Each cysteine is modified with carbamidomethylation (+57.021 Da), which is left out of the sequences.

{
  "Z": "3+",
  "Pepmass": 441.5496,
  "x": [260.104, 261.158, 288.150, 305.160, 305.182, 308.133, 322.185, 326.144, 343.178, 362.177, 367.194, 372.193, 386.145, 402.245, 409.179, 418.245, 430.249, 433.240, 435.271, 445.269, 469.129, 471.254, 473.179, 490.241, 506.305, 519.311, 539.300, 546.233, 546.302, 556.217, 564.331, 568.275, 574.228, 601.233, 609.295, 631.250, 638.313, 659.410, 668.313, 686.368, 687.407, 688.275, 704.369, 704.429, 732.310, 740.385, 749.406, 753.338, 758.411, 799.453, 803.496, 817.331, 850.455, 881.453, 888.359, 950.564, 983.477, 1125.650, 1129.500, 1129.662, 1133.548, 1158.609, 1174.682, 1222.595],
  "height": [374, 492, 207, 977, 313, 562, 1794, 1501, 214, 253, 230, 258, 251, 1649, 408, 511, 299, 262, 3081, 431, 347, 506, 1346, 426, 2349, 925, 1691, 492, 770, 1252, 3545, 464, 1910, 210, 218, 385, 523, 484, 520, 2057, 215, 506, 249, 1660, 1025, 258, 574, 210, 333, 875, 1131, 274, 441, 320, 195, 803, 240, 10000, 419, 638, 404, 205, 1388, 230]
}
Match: STHM[+15.9949]TWGALFR (near certain)
Mods: oxidation on M4; Theoretical neutral mass: 1321.6237 Da; Intensity explained: 34%; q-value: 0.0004; From protein: Exportin-5 (Xpo5, Q924C1); Position in protein: 370-380; Species: Mus musculus; Measured neutral mass: 1321.627 Da; Termini: one end was not made by the enzyme; Stretches of unproven order: S1-H3, W6-G7, F10-R11
Assigned peaks: y3 at 435.27, y4 at 506.31, b5 at 574.23, y2 at 322.19, b3 at 326.14, b4 at 473.18, b5-H2O at 556.22, y2-NH3 at 305.16, y5-NH3 at 546.30, y6 at 749.41, b3-H2O at 308.13, y3-NH3 at 418.25, a5 at 546.23, y7 at 850.46, y8-H2O++ at 490.24, b4-CH4SO at 409.18, b7 at 817.33, internal-THM[+15.9949] at 386.15, y10-H2O++ at 609.30, b8 at 888.36

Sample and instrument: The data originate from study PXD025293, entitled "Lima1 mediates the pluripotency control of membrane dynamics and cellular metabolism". Sample origin: Mus musculus. The sample: treatment: proximity-dependent biotinylation of Lima1 interactors; extract: anti-biotin antibody enrichment of biotinylated peptides. Proteins were proteolysed with trypsin. Acquisition was done on timsTOF Pro. The software merged each recognised isotope cluster into one peak at charge 1.